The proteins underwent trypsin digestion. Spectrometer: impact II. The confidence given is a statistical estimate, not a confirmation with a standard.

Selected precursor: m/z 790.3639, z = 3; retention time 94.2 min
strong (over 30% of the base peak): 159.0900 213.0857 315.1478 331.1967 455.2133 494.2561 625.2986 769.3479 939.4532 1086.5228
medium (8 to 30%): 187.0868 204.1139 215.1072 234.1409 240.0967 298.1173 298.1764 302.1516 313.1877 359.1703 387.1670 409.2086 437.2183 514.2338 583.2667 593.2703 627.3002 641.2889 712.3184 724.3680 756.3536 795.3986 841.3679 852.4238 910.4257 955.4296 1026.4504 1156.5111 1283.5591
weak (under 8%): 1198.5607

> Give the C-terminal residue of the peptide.
K, lysine.

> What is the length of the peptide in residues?
Number of residues: 20.

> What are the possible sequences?
1. WQPDIEWAEQFSGAVMYPSK: firm, 99%

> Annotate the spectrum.
159.0900 W immonium; 213.0857 int PD; 234.1409 y2; 298.1173 b2-NH3; 302.1516 int AVM; 313.1877 y3-H2O; 315.1478 b2; 331.1967 y3; 359.1703 int GAVM; 387.1670 int EWA; 455.2133 int PDIE; 494.2561 y4; 625.2986 y5; 641.2889 int PDIEW; 724.3680 y6; 769.3479 b6; 795.3986 y7; 852.4238 y8; 939.4532 y9; 955.4296 b7; 1026.4504 b8; 1086.5228 y10; 1283.5591 b10

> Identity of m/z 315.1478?
That peak, m/z 315.1478, is b2: the first 2 residues (WQ), charge 1+.

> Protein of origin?
NADH dehydrogenase [ubiquinone] iron-sulfur protein 2, mitochondrial (Ndufs2, Q641Y2), residues 37 to 56 (other genes whose proteins hold it: 1).